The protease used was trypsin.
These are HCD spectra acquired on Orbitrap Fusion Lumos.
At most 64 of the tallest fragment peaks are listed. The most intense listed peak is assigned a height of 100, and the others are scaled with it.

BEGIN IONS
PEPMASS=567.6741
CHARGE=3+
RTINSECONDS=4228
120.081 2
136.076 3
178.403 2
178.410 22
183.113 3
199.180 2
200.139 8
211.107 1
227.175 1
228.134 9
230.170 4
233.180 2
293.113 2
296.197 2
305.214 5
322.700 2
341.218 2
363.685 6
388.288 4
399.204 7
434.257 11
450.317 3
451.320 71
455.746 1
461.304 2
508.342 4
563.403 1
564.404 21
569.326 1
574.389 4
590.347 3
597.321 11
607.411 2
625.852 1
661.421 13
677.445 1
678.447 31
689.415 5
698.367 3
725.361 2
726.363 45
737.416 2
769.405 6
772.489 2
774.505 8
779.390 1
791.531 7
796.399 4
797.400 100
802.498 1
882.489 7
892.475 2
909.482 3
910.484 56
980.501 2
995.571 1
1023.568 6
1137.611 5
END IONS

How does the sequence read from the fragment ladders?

The neutral mass of the precursor (m/z 567.6741, 3+) is 1700.000 Da.

y ladder from the C-terminus, baseline water + proton = 19.018:
y1 451.320: +432.302 = K(+304.21)
y2 564.404: +113.084 = L/I
y3 678.447: +114.043 = N
y4 791.531: +113.084 = L/I
End of the y ladder to MH+: 909.48 = a gap, left open

Series: b; read from: N-terminus; start: a proton (1.007):
b1 434.257: +433.250 = E with the terminal +304.21
b2 597.321: +163.064 = Y
b3 726.363: +129.042 = E
b4 797.400: +71.037 = A
b5 910.484: +113.084 = L/I
b6 1023.568: +113.084 = L/I
b7 1137.611: +114.043 = N
MH+ - H2O - last b ion: 545.39 = a gap consistent with K(+304.21) + L/I

Matched to [TMTpro]-EYEALLNIK[TMTpro], 1700.001 Da calc. Caveat: nothing in these steps tells L from I.

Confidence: firm
Peak labels: {"136.076": "imm(Y)", "199.180": "int LL-CO", "200.139": "int LN-CO", "227.175": "int LL", "228.134": "int LN", "293.113": "int YE", "305.214": "tag ion", "341.218": "int LLN", "434.257": "b1", "451.320": "y1", "564.404": "y2", "569.326": "a2", "597.321": "b2", "661.421": "y3-NH3", "678.447": "y3", "698.367": "a3", "726.363": "b3", "769.405": "a4", "774.505": "y4-NH3", "779.390": "b4-H2O", "791.531": "y4", "797.400": "b4", "882.489": "a5", "892.475": "b5-H2O", "910.484": "b5", "995.571": "a6", "1023.568": "b6", "1137.611": "b7"}